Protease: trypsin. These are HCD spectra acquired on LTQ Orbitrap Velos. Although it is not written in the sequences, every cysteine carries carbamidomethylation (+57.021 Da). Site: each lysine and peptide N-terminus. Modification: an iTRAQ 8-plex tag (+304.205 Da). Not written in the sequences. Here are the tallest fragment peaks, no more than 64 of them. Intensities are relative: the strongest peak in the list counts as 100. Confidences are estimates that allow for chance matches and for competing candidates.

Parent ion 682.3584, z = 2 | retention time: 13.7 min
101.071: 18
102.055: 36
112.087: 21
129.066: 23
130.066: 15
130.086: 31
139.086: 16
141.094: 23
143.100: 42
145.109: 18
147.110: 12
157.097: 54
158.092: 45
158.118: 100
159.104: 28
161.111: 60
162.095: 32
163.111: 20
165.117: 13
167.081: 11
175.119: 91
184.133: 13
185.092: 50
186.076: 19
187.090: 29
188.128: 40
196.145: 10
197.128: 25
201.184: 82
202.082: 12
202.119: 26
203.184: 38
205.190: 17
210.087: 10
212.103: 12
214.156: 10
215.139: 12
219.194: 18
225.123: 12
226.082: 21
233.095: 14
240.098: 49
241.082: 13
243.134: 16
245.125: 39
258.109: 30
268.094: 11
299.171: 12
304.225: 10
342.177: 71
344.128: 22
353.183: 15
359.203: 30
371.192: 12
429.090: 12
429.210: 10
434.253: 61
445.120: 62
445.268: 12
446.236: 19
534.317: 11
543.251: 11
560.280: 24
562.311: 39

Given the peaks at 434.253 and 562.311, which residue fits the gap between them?
A residue mass of 128.059, that of glutamine (Q), matches the observed gap of 128.058.

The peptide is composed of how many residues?
9 amino acid residues.

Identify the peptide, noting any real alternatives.
1. EQLENSPSR, 99%

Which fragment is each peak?
175.119 y1, 342.177 y3-NH3, 434.253 b1, 158.092 y1-NH3, 562.311 b2, 245.125 y2-NH3, 102.055 Imm-E, 359.203 y3, 560.280 y5, 112.087 Imm-R-NH3, 446.236 y4, 101.071 Imm-Q, 353.183 internal-QLE-H2O, 371.192 internal-QLE, 534.317 a2, 543.251 y5-NH3, 429.210 y4-NH3

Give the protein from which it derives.
Cyclin-T1 (Ccnt1, A0ABK0LWR1, Rattus norvegicus), residues 17 to 25.

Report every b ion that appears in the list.
b1 and b2.

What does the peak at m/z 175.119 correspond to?
The annotation at m/z 175.119 is y1, which stands for the last residue (R), charge 1+.

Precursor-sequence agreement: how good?
The m/z calculates to 682.3596, so the error is -1.7 ppm.